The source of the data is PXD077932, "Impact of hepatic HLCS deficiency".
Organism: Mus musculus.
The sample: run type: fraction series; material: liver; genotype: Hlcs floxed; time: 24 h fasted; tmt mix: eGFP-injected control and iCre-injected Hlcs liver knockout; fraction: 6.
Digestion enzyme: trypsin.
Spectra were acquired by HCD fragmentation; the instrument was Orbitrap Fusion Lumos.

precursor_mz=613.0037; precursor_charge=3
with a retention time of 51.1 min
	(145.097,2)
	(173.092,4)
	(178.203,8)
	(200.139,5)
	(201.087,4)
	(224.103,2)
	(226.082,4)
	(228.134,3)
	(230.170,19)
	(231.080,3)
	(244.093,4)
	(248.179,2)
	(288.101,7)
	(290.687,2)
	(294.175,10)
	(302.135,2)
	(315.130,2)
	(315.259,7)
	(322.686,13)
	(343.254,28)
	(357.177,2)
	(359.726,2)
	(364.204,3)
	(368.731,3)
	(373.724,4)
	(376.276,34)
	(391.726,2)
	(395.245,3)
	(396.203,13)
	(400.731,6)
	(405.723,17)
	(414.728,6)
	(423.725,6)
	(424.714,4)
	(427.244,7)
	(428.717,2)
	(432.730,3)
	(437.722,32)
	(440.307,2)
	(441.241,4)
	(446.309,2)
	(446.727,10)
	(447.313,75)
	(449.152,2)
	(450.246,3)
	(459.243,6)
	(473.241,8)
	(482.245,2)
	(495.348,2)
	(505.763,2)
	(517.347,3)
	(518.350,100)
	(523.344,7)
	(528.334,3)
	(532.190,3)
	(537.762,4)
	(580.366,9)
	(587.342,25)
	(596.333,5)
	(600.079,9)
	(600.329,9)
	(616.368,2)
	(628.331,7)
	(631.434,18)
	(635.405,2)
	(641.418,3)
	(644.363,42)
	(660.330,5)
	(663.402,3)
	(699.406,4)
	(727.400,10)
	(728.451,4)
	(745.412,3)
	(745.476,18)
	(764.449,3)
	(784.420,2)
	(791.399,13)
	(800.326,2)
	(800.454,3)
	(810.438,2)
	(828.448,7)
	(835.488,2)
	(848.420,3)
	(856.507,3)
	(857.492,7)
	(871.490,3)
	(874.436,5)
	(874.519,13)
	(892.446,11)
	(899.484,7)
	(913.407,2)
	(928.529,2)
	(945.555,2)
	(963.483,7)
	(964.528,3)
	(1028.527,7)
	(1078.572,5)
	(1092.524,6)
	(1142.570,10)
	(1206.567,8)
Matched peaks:
ion	m/z
y1 +K[TMT6plex]	376.276
y2 +A	447.313
y3 +A	518.350
y4 +L	631.434
y5 +N	745.476
y6 +E	874.519
y7 +A	945.555
b1 +[TMT6plex]-L	343.254
b2 +P	440.307
b3 +M[Oxidation]	587.342
b4 +G	644.363
b5 +M[Oxidation]	791.399
b6 +T	892.446
b7 +A	963.483
b8 +E	1092.524
b9 +N	1206.567
y5-NH3	728.451
y6-H2O	856.507
y6-NH3	857.492
y7-NH3	928.529
b3-CH4SO	523.344
b4-CH4SO	580.366
b5-CH4SO	727.400
b6-CH4SO	828.448
b6-H2O	874.436
b7-CH4SO	899.484
b8-CH4SO	1028.527
b9-CH4SO	1142.570
a1	315.259
a4	616.368
int. TA-CO	145.097
int. TA	173.092
int. NL-CO	200.139
int. AE	201.087
int. EN-H2O	226.082
int. NL	228.134
int. EN	244.093
int. TAE	302.135
int. AEN	315.130
int. ENL	357.177
int. PM[Oxidation]GM[Oxidation]	449.152
whole tag	230.170
Proposed peptide: [TMT6plex]-LPM[Oxidation]GM[Oxidation]TAENLAAK[TMT6plex]
Probability correct: 99%
Mods: a TMT 6/10/11-plex tag on the N-terminus, oxidation on M3, oxidation on M5 and a TMT 6/10/11-plex tag on K13 | Calculated monoisotopic mass: 1835.9891 Da | Matched intensity: 65% | Backbone bonds with an ion: 12 of 12 | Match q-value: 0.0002 | Protein: 3-ketoacyl-CoA thiolase, mitochondrial (Acaa2, Q8BWT1) | Taxon: Mus musculus | Neutral mass: 1835.989 Da